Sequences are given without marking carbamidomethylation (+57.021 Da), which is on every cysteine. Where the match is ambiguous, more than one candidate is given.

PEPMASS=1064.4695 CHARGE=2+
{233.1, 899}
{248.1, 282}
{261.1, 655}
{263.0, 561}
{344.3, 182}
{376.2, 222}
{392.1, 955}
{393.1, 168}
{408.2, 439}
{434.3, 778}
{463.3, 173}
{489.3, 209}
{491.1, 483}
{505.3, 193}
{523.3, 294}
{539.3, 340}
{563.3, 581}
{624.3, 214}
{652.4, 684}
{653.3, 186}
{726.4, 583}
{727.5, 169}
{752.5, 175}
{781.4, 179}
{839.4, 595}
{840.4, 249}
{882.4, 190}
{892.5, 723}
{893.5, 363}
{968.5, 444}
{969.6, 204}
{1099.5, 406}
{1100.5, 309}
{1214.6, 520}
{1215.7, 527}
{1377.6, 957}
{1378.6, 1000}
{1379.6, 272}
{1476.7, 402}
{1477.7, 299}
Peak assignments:
y10 isotope: 1378.6
y10: 1377.6
a2: 233.1
y3: 434.3
b5: 652.4
b2: 261.1
y6: 839.4
y5: 726.4
y4: 563.3
y9: 1214.6
y7: 968.5
b3: 408.2
y8: 1099.5
y11: 1476.7
y8 isotope: 1100.5
y11 isotope: 1477.7
b4: 523.3
y2: 248.1
y6 isotope: 840.4
a5: 624.3
y7 isotope: 969.6
b4-H2O: 505.3
b5 isotope: 653.3
y5 isotope: 727.5
Likeliest peptide: FIM[Oxidation]DEVYDMELYEWTK, probability 0.99
Explained intensity: 66% | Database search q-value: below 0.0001 | Measured neutral mass: 2126.924 Da | Order not shown by the fragments: F1-I2, T15-K16

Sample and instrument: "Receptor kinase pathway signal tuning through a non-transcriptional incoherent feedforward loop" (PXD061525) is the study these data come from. The analysed material came from Arabidopsis thaliana. The proteins underwent trypsin digestion. Note that the instrument was Orbitrap Fusion. Low-resolution MS/MS; allow 0.5 m/z on fragment masses.